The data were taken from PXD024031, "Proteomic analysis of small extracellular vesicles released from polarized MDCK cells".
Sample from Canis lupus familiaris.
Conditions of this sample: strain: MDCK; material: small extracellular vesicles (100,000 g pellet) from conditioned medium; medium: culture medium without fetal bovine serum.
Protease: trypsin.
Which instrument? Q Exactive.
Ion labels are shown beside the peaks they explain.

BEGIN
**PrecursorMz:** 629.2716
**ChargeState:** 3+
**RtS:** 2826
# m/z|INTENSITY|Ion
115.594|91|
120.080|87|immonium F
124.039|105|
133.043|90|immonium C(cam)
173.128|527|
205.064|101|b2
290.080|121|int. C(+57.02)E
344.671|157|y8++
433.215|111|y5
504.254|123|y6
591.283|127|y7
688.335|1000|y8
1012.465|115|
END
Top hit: GM(+15.99)LC(+57.02)GFGAVC(+57.02)EPSAGGSGR
Certainty: 90%
Other contenders: nothing close
Mods: oxidation on M2, carbamidomethylation on C4 and carbamidomethylation on C10
Monoisotopic mass: 1884.7917 Da
Share of listed intensity explained: 70%
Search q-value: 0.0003